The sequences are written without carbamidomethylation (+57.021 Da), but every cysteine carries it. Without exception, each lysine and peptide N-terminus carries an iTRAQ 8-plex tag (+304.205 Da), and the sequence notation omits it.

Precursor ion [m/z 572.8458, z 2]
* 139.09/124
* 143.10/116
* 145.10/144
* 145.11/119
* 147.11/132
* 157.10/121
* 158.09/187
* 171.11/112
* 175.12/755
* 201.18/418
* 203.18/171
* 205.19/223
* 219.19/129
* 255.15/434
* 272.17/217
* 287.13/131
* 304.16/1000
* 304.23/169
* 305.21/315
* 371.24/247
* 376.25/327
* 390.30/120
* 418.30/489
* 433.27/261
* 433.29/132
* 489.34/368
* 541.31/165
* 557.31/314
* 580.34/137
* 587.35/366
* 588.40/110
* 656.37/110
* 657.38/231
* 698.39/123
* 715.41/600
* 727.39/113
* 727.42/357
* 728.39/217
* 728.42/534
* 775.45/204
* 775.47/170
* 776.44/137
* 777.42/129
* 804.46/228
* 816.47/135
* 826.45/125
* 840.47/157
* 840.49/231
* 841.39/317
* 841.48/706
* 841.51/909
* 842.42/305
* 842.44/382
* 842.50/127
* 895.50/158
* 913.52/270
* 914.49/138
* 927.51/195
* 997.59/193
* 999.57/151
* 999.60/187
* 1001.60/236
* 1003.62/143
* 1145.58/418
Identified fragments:
175.12  y1 +R
272.17  y2 +P
371.24  y3 +V
557.31  y5 +GE
656.37  y6 +V
727.42  y7 +A
418.30  b1 +L
489.34  b2 +A
588.40  b3 +V
255.15  y2-NH3
390.30  a1
305.21  whole tag
Matches:
#1 LAVGEVPR - 90%
Mods: only the fixed ones
Explained intensity: 23%
Source protein: Transketolase (TKT, A0ABI7YVR3)
Species: Felis catus

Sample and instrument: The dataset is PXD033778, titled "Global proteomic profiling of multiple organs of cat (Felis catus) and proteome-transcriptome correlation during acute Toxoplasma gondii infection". organism=Felis catus. Recorded for this sample: time: 7 days post-infection. Proteins were cut into peptides with trypsin. Source instrument: TripleTOF 5600.